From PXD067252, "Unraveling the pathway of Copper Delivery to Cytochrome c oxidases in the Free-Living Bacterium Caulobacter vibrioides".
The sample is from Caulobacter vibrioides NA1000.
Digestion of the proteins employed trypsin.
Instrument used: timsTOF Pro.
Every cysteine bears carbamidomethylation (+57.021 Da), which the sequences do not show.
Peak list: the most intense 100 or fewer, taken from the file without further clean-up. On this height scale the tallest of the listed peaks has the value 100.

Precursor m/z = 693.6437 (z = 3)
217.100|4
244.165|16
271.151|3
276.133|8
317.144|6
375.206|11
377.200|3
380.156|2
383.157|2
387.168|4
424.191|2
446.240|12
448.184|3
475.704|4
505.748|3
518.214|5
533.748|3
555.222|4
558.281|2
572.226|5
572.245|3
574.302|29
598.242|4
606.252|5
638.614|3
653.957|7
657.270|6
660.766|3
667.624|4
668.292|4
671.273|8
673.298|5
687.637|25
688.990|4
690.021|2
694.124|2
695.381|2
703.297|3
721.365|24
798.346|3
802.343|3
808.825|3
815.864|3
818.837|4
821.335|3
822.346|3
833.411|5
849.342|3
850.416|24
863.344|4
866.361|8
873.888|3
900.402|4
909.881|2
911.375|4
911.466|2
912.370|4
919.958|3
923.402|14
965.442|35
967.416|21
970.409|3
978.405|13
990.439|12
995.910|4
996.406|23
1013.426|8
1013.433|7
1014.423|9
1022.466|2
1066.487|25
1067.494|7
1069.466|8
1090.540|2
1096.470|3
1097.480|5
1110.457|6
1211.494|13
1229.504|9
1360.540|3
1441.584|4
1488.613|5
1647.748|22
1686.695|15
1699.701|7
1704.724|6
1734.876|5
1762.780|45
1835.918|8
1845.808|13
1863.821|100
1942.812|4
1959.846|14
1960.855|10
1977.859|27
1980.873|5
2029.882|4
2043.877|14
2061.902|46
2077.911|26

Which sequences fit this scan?
1. TNTDDRYFTDEFQAMPK, 0.99

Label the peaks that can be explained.
244.165,y2
276.133,int. FQ
317.144,b3
375.206,y3
446.240,y4
533.748,y9^2
574.302,y5
606.252,b10-H2O^2
671.273,b11-NH3^2
687.637,precursor-H2O^3
703.297,b6
721.365,y6
808.825,b13-NH3^2
815.864,y13-NH3^2
849.342,b7-NH3
850.416,y7
866.361,b7
909.881,b15-NH3^2
923.402,y15-H2O^2
965.442,y8
996.406,b8-NH3
1013.433,b8
1066.487,y9
1067.494,y9 isotope
1096.470,b9-H2O
1211.494,b10-H2O
1229.504,b10
1488.613,b12-NH3
1647.748,y13
1686.695,b14-H2O
1704.724,b14
1762.780,y14
1845.808,y15-H2O
1863.821,y15
1959.846,y16-H2O
1960.855,y16-H2O isotope
1977.859,y16

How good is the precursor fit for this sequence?
Taking 693.6423 as the calculated m/z, the error equals +2.0 ppm.